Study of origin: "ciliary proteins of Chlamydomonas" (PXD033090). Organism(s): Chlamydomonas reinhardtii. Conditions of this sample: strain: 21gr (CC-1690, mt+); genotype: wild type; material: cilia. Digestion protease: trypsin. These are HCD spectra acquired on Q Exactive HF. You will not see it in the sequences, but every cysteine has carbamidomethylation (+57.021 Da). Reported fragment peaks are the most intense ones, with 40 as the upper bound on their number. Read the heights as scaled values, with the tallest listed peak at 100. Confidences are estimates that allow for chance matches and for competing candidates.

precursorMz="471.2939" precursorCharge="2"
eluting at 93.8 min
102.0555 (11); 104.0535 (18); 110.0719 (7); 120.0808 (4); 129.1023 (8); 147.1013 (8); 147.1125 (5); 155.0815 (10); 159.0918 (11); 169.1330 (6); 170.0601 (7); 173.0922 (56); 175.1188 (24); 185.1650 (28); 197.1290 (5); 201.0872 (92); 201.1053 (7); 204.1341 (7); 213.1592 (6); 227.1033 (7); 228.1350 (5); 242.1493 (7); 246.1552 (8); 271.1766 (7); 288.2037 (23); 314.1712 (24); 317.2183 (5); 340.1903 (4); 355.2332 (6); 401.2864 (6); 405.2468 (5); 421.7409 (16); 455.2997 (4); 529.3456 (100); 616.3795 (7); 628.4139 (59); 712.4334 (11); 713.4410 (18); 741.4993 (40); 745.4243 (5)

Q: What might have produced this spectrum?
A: AELVGALLR - firm, 99%

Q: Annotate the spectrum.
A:
- y1, 175.1188
- y2, 288.2037
- y3, 401.2864
- y5, 529.3456
- y6, 628.4139
- y7, 741.4993
- b2, 201.0872
- b3, 314.1712
- y2-NH3, 271.1766
- y4-NH3, 455.2997
- a2, 173.0922
- int(LV-CO), 185.1650
- int(LV), 213.1592
- int(VGA), 228.1350
- int(GAL), 242.1493
- int(GALL), 355.2332
- E immonium, 102.0555

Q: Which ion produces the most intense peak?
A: At m/z 529.3456: y5, corresponding to the last 5 residues (GALLR), charge 1+.

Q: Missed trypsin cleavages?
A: No missed sites.